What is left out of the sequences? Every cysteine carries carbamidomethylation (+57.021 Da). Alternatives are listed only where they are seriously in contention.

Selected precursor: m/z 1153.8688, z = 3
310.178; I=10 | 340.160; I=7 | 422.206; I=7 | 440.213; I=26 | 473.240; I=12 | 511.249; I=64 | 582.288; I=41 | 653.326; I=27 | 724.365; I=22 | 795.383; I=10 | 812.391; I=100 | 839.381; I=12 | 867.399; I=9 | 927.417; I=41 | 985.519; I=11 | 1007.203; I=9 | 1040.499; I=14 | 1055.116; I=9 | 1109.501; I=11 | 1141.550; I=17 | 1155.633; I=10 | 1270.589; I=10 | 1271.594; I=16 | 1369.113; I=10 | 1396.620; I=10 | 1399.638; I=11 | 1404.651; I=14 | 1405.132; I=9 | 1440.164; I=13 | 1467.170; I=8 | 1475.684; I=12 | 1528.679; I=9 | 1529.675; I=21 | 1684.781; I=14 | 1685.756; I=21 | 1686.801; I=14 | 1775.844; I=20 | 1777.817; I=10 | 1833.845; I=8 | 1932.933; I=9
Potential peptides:
- [Gln->pyro-Glu]-QLSQAAAAAATNHTADNGVGVEEETLDPNQYYK (confidence 90%)
Elemental formula: C147H223N41O56 | Calculated monoisotopic mass: 3458.5862 Da | Precursor mass error: -0.5 ppm | Backbone bonds with an ion: 15 of 32 | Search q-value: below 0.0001 | Protein: Lysine--tRNA ligase (KARS1, P37879) | Protein's organism: Cricetulus griseus | Stretches of unproven order: Q1-Q4, A9-V19, G20-V21, P28-Q30, Y32-K33
Peak assignments: 812.391 [y6] | 511.249 [b5] | 927.417 [y7] | 582.288 [b6] | 653.326 [b7] | 440.213 [b4] | 724.365 [b8] | 1775.844 [b19] | 1141.550 [y9] | 1684.781 [y14] | 1040.499 [y8] | 473.240 [y3] | 1399.638 [y11] | 795.383 [y6-17] | 1270.589 [y10] | 310.178 [y2] | 1528.679 [y12] | 422.206 [b4-18] | 340.160 [int(PNQ)]

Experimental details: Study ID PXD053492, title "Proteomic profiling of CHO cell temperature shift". The sample was obtained from Cricetulus griseus. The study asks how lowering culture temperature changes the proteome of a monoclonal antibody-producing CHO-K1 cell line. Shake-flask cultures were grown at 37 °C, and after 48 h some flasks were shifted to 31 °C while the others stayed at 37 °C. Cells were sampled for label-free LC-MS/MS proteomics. Experimental condition: strain: CHO-K1 (monoclonal antibody producing); material: cells; medium: SFM-II; treatment: 37 °C (no shift). Protein cleavage by trypsin. The peptide ions were fragmented by HCD; the mass spectrometer was Orbitrap Eclipse.